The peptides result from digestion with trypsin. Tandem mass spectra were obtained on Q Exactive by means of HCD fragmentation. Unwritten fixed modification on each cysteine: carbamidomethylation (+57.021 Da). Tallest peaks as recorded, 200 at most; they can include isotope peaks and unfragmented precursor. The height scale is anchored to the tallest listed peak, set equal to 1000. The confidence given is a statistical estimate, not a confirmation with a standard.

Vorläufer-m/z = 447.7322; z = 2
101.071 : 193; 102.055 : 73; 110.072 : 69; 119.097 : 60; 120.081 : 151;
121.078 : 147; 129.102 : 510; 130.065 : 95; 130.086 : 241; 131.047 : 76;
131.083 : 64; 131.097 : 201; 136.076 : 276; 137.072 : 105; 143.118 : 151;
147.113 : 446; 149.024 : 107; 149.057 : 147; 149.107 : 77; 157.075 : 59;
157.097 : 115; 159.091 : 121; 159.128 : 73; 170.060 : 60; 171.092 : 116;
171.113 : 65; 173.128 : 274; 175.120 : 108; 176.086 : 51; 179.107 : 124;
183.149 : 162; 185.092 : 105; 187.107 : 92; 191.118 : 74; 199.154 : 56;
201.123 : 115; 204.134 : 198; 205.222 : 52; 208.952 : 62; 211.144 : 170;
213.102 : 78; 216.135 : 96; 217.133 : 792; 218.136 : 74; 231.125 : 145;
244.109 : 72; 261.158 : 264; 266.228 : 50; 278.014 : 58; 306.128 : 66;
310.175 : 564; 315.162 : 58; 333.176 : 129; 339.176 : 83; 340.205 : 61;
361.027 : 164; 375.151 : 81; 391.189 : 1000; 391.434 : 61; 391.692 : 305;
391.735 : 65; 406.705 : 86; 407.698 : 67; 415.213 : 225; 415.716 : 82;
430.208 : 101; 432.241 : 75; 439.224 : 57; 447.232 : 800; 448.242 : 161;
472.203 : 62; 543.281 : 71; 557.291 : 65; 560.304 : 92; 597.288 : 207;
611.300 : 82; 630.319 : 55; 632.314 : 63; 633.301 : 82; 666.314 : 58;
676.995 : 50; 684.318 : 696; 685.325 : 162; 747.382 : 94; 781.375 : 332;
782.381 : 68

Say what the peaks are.
  147.113 y1
  310.175 y2
  439.224 y3
  597.288 y5
  684.318 y6
  781.375 y7
  391.189 y7^2+
  211.144 b2
  129.102 y1-18
  130.086 y1-17
  666.314 y6-18
  183.149 a2
  375.151 SASE internal
  472.203 PSASE internal
  102.055 imm. E
  136.076 imm. Y
  391.692 y7^2+ M+1
  685.325 y6 M+1
  782.381 y7 M+1

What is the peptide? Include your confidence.
LPSASEYK (prob. 0.99)

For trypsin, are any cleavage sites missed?
Zero missed sites.